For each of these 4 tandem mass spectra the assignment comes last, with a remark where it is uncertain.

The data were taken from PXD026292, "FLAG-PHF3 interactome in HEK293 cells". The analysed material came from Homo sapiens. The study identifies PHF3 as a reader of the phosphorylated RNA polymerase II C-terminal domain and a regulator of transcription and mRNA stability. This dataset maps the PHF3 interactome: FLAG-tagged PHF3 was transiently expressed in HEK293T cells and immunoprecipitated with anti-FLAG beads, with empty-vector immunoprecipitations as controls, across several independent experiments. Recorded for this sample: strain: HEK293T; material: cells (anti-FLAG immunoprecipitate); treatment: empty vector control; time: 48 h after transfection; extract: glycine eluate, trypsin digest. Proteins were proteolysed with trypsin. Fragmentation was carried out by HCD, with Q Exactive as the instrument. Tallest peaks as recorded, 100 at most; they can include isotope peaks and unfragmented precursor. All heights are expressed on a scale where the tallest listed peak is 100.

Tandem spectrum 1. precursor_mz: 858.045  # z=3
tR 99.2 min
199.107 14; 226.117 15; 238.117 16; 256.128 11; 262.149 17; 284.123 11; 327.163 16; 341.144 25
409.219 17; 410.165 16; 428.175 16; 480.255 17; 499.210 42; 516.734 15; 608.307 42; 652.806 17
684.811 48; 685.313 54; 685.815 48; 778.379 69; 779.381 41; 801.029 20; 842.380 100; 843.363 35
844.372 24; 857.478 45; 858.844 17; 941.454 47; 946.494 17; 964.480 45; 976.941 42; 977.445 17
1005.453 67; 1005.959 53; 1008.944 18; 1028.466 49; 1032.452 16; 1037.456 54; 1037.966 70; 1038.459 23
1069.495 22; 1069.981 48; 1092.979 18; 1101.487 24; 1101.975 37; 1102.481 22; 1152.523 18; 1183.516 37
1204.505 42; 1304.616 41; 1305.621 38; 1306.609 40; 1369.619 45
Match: GDPTGAGPEASLEPGADSVSM[Oxidation]QAFSR, carrying a sodium ion in place of a proton (+21.982 Da) at an undetermined site (prob. 0.40) or something else (prob. 0.60)
Identified fragments:
y7: 842.38
y20^2 iso1: 1037.97
y7-CH4SO: 778.38
y20-CH4SO^2: 1005.45
y13^2 iso1: 685.31
y20^2: 1037.46
y20-CH4SO^2 iso1: 1005.96
y9: 1028.47
y13^2 iso2: 685.82
y13^2: 684.81
y8: 941.45
y9-CH4SO: 964.48
b6: 499.21
y19-CH4SO^2: 976.94
b13: 1204.51
y5: 608.31
y7-CH4SO iso1: 779.38
y13-CH4SO: 1304.62
y13-CH4SO iso1: 1305.62
internal PGAD: 341.14
y22^2: 1101.49
y20^2 iso2: 1038.46
y22-NH3^2: 1092.98
y19^2: 1008.94
y19-CH4SO^2 iso1: 977.45
y2: 262.15
y4: 480.26
y3: 409.22
b5-H2O: 410.17
internal PTG-H2O: 238.12
b5: 428.18
internal PTGA: 327.16
internal AGP: 226.12
internal PT: 199.11
internal EPG: 284.12
internal PTG: 256.13

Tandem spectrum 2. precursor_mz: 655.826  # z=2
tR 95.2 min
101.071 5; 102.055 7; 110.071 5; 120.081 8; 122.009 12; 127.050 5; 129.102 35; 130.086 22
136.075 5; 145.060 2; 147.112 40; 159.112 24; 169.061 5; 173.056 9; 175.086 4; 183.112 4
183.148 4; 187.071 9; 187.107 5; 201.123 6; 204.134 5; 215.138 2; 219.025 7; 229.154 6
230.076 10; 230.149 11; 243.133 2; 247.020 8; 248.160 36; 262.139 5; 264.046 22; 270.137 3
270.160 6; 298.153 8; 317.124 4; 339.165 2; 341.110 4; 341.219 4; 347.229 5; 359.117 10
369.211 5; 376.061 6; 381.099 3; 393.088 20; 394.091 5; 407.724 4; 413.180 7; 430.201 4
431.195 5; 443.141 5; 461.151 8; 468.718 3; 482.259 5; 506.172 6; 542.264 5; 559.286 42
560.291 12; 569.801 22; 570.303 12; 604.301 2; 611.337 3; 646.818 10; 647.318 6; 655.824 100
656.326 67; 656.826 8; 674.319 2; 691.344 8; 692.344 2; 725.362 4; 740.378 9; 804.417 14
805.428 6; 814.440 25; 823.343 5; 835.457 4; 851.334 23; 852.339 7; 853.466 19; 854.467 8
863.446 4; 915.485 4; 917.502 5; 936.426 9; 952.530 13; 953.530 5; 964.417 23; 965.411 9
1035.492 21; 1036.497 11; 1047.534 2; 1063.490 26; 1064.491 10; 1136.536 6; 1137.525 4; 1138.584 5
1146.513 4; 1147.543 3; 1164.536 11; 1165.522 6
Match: GDGEVLEEIVTK with a sodium ion in place of a proton (+21.982 Da); the site is not settled (prob. 0.90)
Identified fragments:
precursor^2: 655.82
precursor^2 iso1: 656.33
y1: 147.11
y2: 248.16
y1-H2O: 129.10
b10: 1063.49
b8: 851.33
b9: 964.42
y10^2: 569.80
y1-NH3: 130.09
a10: 1035.49
y7: 853.47
y8: 952.53
y10^2 iso1: 570.30
b11: 1164.54
y2-H2O: 230.15
a10 iso1: 1036.50
b10 iso1: 1064.49
b4: 359.12
b3: 230.08
precursor-H2O^2: 646.82
b2: 173.06
y6: 740.38
a9: 936.43
precursor^2 iso2: 656.83
y7 iso1: 854.47
imm E: 102.06
b8 iso1: 852.34
precursor-H2O^2 iso1: 647.32
a11: 1136.54
y3: 347.23
y8 iso1: 953.53
y10: 1138.58
a8: 823.34
y7-H2O: 835.46
b11-H2O: 1146.51
b4-H2O: 341.11
y5: 611.34
a2: 145.06

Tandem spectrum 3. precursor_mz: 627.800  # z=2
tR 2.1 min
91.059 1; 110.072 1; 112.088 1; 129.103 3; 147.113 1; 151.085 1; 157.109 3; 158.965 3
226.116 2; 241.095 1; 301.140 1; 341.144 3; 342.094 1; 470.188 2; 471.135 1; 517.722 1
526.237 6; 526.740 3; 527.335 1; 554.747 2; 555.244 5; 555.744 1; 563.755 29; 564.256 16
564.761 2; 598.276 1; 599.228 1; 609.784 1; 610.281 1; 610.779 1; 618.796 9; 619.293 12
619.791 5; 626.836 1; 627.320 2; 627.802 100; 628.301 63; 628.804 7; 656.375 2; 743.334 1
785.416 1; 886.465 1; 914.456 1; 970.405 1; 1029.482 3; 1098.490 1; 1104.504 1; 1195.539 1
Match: not identified

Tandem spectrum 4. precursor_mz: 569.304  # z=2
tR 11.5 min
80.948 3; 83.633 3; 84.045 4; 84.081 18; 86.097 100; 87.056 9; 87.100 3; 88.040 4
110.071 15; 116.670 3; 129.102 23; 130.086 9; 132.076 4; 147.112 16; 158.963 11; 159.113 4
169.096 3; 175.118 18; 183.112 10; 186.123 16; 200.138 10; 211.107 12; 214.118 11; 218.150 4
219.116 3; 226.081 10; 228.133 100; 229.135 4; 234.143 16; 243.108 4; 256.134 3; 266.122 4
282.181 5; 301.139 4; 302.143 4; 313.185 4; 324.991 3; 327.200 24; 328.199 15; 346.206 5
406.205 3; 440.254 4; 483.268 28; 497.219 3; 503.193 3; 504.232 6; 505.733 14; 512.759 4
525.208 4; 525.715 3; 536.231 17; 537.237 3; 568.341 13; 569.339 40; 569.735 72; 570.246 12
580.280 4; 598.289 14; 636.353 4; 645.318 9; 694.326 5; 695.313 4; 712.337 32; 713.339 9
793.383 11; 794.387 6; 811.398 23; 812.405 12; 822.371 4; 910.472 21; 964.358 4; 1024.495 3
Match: INVVNN[Deamidated]HQAK (prob. 0.85) or INVVN[Deamidated]NHQAK (prob. 0.15)
The peaks do not settle the modification site.
Modifications: deamidation on N6
Intensity explained: 61%
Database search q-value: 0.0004
Identified fragments (top candidate):
b2: 228.13
imm L/I: 86.10
y6: 712.34
y4: 483.27
b3: 327.20
y7: 811.40
y1-H2O: 129.10
y8: 910.47
imm K-NH3: 84.08
y1: 147.11
internal NV-CO: 186.12
y3-H2O: 328.20
imm H: 110.07
y5: 598.29
y7 iso1: 812.41
b2-NH3: 211.11
internal NV: 214.12
a2: 200.14
y1-NH3: 130.09
imm N: 87.06
y6 iso1: 713.34
y3: 346.21
b2 iso1: 229.14
imm Q-NH3: 84.05
y6-NH3: 695.31
y2: 218.15
internal HQ: 266.12
y9^2: 512.76
internal NVV: 313.19
y7^2: 406.21
imm L/I iso1: 87.10